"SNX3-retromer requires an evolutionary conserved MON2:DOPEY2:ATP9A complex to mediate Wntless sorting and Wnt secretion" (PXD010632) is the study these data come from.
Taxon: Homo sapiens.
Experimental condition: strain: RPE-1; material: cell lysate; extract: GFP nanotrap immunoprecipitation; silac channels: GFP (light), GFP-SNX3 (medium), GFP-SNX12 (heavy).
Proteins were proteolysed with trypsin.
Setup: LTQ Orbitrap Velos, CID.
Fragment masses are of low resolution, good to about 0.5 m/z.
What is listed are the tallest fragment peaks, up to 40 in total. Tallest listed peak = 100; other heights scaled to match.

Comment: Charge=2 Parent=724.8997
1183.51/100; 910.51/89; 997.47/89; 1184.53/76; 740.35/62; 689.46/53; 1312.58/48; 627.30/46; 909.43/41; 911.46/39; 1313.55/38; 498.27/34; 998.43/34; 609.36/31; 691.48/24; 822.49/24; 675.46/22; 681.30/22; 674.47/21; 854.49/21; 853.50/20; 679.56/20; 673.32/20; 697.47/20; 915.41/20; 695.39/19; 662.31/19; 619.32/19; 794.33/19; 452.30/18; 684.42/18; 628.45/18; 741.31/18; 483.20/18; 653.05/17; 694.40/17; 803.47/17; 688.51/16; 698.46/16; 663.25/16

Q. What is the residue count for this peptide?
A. Number of residues: 12.

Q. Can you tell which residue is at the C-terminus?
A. Arginine, written R.

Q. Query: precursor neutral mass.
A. 1447.785 Da, from (m/z − 1.00728) × 2.

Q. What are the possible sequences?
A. K[+8.0142]EWSGLLEELAR[+10.0083] (0.99)

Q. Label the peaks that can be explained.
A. y4 at 498.27; y5 at 627.30; y6 at 740.35; y7 at 853.50; y8 at 910.51; y9 at 997.47; y10 at 1183.51; y11 at 1312.58; b3 at 452.30; b7 at 822.49; y5 iso1 at 628.45; y6 iso1 at 741.31; y8 iso1 at 911.46; y9 iso1 at 998.43; y10 iso1 at 1184.53; y11 iso1 at 1313.55

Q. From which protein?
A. ATP-dependent 6-phosphofructokinase, platelet type (PFKP, Q01813), residues 139 to 150.